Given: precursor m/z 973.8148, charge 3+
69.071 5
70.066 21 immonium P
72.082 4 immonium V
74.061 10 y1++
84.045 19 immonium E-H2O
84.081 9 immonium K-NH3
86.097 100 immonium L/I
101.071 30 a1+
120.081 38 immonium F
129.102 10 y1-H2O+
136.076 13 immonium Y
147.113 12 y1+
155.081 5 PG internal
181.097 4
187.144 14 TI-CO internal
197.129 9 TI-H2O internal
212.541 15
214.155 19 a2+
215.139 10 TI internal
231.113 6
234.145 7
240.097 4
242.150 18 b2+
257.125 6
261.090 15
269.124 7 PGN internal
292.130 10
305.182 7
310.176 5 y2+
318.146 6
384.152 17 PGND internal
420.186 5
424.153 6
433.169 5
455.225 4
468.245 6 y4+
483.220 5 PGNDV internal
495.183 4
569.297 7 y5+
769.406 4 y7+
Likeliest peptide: QLSDKEIDSFTIQPGNDVYTVTGTYK
Confidence: 0.60

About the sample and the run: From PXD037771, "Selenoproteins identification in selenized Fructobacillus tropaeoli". Organism of origin: Fructobacillus tropaeoli. The study examines how the lactic acid bacterium Fructobacillus tropaeoli CRL 2034 makes selenoproteins. Cells were grown with 0 or 5 ppm selenium, and their cell-free extracts were separated by size-exclusion chromatography with selenium detection by ICP-MS. The main selenium peak was then digested and analysed by shotgun proteomics. Recorded for this sample: strain: CRL 2034; material: cell-free extract; medium: MRSf; time: 24 h growth; extract: size-exclusion chromatography selenium peak fraction, trypsin digest. The digesting enzyme was trypsin. Fragmentation: HCD; instrument: Q Exactive HF.